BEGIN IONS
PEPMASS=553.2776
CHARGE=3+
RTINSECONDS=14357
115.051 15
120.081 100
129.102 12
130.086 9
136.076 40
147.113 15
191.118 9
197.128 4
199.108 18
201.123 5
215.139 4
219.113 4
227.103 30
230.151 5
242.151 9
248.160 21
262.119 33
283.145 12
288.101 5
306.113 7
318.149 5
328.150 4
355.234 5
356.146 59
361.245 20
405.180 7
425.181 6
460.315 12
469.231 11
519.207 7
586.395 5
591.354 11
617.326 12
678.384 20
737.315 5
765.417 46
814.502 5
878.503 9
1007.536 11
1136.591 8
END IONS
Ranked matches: {"[Carbamyl]-AFYPEEISSMVLTK": 0.99}
Elemental formula: C75H116N16O24S | Theoretical neutral mass: 1656.8069 Da | Mass error: +2.4 ppm | Cleavages seen: 13 of 13 | Order not fixed by the main ion series: none
Peak identities: 115.051 b1, 120.081 F immonium, 129.102 y1-H2O, 130.086 y1-NH3, 136.076 Y immonium, 147.113 y1, 197.128 internal LT-H2O, 199.108 internal PE-CO, 201.123 internal IS, 215.139 internal LT, 227.103 internal PE, 230.151 y2-H2O, 248.160 y2, 262.119 b2, 288.101 internal SSM-H2O, 306.113 internal SSM, 318.149 internal SMV, 356.146 internal PEE, 361.245 y3, 405.180 internal SSMV, 425.181 b3, 460.315 y4, 469.231 internal PEEI, 519.207 internal YPEE, 591.354 y5, 617.326 y11(2+), 678.384 y6, 765.417 y7, 878.503 y8, 1007.536 y9, 1136.591 y10

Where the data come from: In terms of species, the sample is from Homo sapiens. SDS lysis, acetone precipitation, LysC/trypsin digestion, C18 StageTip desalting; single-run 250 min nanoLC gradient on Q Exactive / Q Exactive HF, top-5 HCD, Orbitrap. Recorded for this sample: material: high-grade serous ovarian tumour tissue; clinical group: high-grade serous ovarian cancer. Digested with trypsin. The spectra were recorded with HCD fragmentation.